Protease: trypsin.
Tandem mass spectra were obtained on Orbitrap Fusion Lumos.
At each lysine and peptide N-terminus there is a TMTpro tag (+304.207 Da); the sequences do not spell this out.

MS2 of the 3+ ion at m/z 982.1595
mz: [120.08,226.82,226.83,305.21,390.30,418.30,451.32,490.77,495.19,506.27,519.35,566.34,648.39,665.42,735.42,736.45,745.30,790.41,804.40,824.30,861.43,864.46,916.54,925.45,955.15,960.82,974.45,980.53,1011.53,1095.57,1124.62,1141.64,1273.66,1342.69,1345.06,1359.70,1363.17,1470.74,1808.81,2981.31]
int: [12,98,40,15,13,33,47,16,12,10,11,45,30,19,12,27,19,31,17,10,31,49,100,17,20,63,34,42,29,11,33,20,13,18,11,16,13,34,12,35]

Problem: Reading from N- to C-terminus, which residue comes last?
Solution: K, lysine.

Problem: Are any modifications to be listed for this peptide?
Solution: Yes. The peptide carries the following: dioxidation on W8 and oxidation on M15.

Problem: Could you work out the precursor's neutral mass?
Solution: Using (m/z − 1.00728) × 3, the mass is 2943.457 Da.

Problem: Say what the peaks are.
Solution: 451.32 -> y1 +K, 566.34 -> y2 +D, 665.42 -> y3 +V, 736.45 -> y4 +A, 980.53 -> y6 +PM(ox), 490.77 -> y6++, 1095.57 -> y7 +D, 418.30 -> b1 +I, 519.35 -> b2 +T, 648.39 -> b3 +E, 735.42 -> b4 +S, 864.46 -> b5 +E, 1011.53 -> b6 +F, 1124.62 -> b7 +L, 1342.69 -> b8 +W(diox), 1470.74 -> b9 +Q, 804.40 -> b10++ +H, 861.43 -> b11++ +N, 925.45 -> b12++ +Q, 916.54 -> y6-CH4SO, 1273.66 -> y9-CH4SO, 974.45 -> b13-NH3++, 390.30 -> a1, 960.82 -> prec-CH4SO+++, 495.19 -> int HNQD, 120.08 -> imm F, 305.21 -> tag ion

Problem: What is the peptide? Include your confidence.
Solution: ITESEFLW(diox)QHNQDPM(ox)AVDK
Confidence in the match: good